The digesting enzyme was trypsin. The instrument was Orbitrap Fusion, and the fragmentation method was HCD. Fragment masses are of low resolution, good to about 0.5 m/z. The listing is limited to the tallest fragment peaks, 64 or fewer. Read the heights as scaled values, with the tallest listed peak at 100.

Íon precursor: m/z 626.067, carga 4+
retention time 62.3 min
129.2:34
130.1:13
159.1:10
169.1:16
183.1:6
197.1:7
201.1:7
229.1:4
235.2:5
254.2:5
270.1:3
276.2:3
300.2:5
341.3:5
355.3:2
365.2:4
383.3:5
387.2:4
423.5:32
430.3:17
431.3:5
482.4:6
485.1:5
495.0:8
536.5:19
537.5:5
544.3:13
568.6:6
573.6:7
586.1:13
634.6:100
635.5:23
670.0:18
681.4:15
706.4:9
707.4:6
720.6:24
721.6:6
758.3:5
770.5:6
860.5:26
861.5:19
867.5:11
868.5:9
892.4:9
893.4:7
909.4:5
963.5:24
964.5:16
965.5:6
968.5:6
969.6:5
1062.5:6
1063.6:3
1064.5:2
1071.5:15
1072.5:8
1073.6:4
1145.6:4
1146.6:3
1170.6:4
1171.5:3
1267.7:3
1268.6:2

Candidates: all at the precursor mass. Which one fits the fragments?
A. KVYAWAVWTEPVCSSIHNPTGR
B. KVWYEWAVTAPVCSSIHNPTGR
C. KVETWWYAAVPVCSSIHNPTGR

B; KVWYEWAVTAPVCSSIHNPTGR. How many b and y ions does each candidate match? 14 for A, 22 for B and 18 for C.

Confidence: firm
Fragment ions: 634.6 -> y12++; 423.5 -> y12+++; 963.5 -> b7; 720.6 -> y14++; 536.5 -> y10++; 670.0 -> y13++; 430.3 -> y4; 964.5 -> b7 isotope; 681.4 -> y6; 1071.5 -> y10; 544.3 -> y5; 586.1 -> y11++; 159.1 -> imm. W; 892.4 -> b6; 706.4 -> b5; 1072.5 -> y10 isotope; 893.4 -> b6 isotope; 968.5 -> y9; 1062.5 -> b8; 482.4 -> b7++; 431.3 -> y4 isotope; 969.6 -> y9 isotope; 341.3 -> y6++; 1145.6 -> b9-H2O; 1170.6 -> y11; 1267.7 -> y12; 1063.6 -> b8 isotope; 1171.5 -> y11 isotope; 1268.6 -> y12 isotope